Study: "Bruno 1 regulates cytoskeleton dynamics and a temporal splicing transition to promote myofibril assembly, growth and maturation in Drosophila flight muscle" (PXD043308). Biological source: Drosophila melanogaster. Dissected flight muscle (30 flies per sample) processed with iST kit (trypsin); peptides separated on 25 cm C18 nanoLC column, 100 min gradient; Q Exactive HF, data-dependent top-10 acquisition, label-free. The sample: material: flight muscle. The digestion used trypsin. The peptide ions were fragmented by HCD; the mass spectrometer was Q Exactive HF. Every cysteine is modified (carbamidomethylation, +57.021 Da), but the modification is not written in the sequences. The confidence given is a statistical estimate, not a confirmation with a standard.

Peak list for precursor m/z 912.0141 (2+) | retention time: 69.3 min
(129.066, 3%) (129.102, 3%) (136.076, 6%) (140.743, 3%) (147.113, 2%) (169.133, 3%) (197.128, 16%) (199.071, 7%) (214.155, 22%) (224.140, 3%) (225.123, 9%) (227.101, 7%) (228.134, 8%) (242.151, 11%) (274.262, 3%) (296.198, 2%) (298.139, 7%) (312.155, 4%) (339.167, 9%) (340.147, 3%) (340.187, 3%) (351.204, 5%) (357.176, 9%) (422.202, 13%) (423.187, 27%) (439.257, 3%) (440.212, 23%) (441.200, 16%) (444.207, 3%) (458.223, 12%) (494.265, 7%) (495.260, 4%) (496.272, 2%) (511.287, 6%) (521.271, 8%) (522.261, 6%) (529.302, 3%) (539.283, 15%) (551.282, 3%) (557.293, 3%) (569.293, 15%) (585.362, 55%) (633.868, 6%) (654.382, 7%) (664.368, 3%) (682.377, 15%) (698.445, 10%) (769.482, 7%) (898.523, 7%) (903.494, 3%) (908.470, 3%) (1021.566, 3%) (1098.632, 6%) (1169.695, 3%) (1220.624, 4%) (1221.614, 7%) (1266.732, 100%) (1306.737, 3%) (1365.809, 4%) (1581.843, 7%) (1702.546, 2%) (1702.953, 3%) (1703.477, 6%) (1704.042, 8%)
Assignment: QIDTVPASIEALPEIVK
Posterior probability: 99%
Calculated mass: 1822.0088 Da; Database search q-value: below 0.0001; Neutral mass: 1822.014 Da; Residues the ladder does not order: Q1-I2, P6-A7, S8-I9, P13-V16
Annotated peaks: 129.102 is y1-H2O, 147.113 is y1, 169.133 is int VP-CO, 197.128 is int VP, 214.155 is a2, 224.140 is b2-H2O, 225.123 is b2-NH3, 227.101 is int PE, 242.151 is b2, 339.167 is b3-H2O, 340.147 is b3-NH3, 340.187 is int LPE, 357.176 is b3, 439.257 is int PEIV, 440.212 is b4-H2O, 441.200 is b4-NH3, 458.223 is b4, 529.302 is a5, 539.283 is b5-H2O, 557.293 is b5, 569.293 is int PASIEA, 585.362 is y5, 633.868 is y12 2+, 698.445 is y6, 769.482 is y7, 898.523 is y8, 903.494 is precursor-NH3 2+, 908.470 is b9-NH3, 1098.632 is y10, 1266.732 is y12, 1365.809 is y13